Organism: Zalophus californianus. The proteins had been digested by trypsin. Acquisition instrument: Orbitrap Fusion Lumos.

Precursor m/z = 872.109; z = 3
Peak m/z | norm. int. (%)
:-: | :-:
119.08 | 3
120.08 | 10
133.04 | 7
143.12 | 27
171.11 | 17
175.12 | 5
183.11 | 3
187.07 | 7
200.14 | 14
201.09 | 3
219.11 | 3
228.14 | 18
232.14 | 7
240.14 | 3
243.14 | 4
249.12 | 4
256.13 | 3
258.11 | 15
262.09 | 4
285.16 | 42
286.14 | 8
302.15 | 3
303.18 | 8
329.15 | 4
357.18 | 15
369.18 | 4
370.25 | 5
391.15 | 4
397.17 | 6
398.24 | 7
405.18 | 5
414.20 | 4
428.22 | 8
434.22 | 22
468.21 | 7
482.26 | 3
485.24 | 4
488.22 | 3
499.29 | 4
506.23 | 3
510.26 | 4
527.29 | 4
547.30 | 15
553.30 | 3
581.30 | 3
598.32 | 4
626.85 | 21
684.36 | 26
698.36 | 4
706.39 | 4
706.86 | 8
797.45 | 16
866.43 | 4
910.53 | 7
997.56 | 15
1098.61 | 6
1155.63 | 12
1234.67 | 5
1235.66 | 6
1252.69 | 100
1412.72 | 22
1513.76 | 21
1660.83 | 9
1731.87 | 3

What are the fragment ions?
y(1) = 175.12, y(2) = 232.14, y(3) = 303.18, y(4) = 434.22, y(5) = 547.30, y(6) = 684.36, y(7) = 797.45, y(8) = 910.53, y(9) = 997.56, y(9)++ = 499.29, y(10) = 1098.61, y(11) = 1155.63, y(12) = 1252.69, y(12)++ = 626.85, y(13) = 1412.72, y(13)++ = 706.86, y(14) = 1513.76, y(15) = 1660.83, y(16) = 1731.87, y(16)++ = 866.43, b(2) = 171.11, b(3) = 285.16, b(4) = 398.24, b(5) = 527.29, b(6) = 598.32, y(12)-H2O = 1234.67, y(12)-NH3 = 1235.66, y(13)-NH3++ = 698.36, b(5)-NH3 = 510.26, a(2) = 143.12, a(4) = 370.25, DA internal = 187.07, IN-CO internal = 200.14, EA internal = 201.09, AF internal = 219.11, IN internal = 228.14, LE internal = 243.14, FT internal = 249.12, PGT internal = 256.13, DAA internal = 258.11, TC[Carbamidomethyl] internal = 262.09, AVD internal = 286.14, NLE internal = 357.18, DAAF internal = 405.18, NLEA internal = 428.22, Imm-F = 120.08, Imm-C(cam) = 133.04

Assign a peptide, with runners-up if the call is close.
GINLEAVDAAFTC[Carbamidomethyl]PGTSLLHIMAGR, probability 99%

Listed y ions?
y1, y2, y3, y4, y5, y6, y7, y8, y9, y10, y11, y12, y13, y14, y15 and y16.

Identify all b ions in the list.
b2, b3, b4, b5 and b6.